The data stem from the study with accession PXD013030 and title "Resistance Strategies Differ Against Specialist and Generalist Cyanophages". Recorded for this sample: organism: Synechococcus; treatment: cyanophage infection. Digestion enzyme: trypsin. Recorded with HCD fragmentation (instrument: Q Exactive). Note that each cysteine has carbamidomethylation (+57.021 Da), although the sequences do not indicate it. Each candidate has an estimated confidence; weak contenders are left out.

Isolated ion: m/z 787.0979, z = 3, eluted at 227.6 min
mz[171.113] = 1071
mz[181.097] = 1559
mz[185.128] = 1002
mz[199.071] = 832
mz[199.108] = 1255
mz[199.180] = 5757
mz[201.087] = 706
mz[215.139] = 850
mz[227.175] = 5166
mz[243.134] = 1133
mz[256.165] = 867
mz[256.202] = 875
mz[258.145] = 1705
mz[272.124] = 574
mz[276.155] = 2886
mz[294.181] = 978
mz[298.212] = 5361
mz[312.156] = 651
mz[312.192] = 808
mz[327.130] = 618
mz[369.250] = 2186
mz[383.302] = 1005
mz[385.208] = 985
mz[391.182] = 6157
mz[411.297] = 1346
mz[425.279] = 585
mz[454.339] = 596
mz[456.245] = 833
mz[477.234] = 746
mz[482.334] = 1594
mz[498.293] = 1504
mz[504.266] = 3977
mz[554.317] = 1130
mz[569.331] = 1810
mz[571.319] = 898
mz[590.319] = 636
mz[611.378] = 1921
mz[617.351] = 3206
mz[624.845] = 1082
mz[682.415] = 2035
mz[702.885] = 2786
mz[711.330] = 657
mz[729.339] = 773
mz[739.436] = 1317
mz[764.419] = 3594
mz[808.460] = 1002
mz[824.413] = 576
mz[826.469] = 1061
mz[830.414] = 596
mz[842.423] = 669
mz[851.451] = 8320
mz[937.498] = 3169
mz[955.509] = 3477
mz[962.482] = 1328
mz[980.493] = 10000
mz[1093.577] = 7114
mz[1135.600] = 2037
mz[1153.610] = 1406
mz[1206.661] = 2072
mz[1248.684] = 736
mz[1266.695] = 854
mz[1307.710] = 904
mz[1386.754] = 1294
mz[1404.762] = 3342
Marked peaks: 276.155 (y2 +EK) | 391.182 (y3 +D) | 504.266 (y4 +I) | 617.351 (y5 +L) | 764.419 (y6 +F) | 851.451 (y7 +S) | 980.493 (y8 +E) | 1093.577 (y9 +L) | 1206.661 (y10 +L) | 1307.710 (y11 +T) | 1404.762 (y12 +P) | 702.885 (y12++) | 227.175 (b2 +LI) | 298.212 (b3 +A) | 411.297 (b4 +L) | 482.334 (b5 +A) | 611.378 (b6 +E) | 682.415 (b7 +A) | 739.436 (b8 +G) | 826.469 (b9 +S) | 955.509 (b10 +E) | 1153.610 (b12 +PT) | 1266.695 (b13 +L) | 258.145 (y2-H2O) | 962.482 (y8-H2O) | 1386.754 (y12-H2O) | 808.460 (b9-H2O) | 937.498 (b10-H2O) | 1135.600 (b12-H2O) | 1248.684 (b13-H2O) | 199.180 (a2) | 383.302 (a4) | 454.339 (a5) | 171.113 (int(PT-CO)) | 181.097 (int(PT-H2O)) | 185.128 (int(IA)) | 199.108 (int(PT)) | 201.087 (int(AE)) | 215.139 (int(TL)) | 243.134 (int(LE)) | 256.165 (int(ALA)) | 272.124 (int(AEA)) | 294.181 (int(PTL-H2O)) | 312.192 (int(PTL)) | 369.250 (int(IALA)) | 385.208 (int(ALAE)) | 425.279 (int(PTLL)) | 477.234 (int(LESF)) | 554.317 (int(PTLLE))
Sequence: LIALAEAGSEPTLLESFLIDEK, probability 99%
PTMs: none; Formula: C107H175N23O36; Share of listed intensity explained: 90%; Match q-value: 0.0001; Measured neutral mass: 2358.272 Da